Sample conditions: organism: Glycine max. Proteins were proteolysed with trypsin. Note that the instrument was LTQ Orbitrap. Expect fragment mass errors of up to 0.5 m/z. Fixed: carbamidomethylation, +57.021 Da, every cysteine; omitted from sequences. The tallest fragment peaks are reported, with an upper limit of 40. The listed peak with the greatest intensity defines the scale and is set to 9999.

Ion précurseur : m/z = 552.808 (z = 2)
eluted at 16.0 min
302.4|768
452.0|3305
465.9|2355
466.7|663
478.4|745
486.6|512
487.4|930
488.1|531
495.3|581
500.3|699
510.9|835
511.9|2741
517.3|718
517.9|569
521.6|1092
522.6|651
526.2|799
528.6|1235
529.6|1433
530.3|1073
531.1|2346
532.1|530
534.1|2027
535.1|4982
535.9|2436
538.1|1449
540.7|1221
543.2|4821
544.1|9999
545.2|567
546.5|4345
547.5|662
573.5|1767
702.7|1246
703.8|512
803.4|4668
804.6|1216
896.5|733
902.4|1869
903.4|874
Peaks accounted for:
m/z 452.0: y8 2+
m/z 487.4: y9 2+
m/z 544.1: precursor-H2O 2+
m/z 573.5: y5
m/z 702.7: y6
m/z 703.8: y6 isotope
m/z 803.4: y7
m/z 804.6: y7 isotope
m/z 902.4: y8
m/z 903.4: y8 isotope
Match: MAVTEANLKK (confidence 0.98)
PTMs: none | Chemical formula: C47H85N13O15S | Matched intensity: 37% | Backbone bonds with an ion: 5 of 9 | Order taken from the database: A6-K10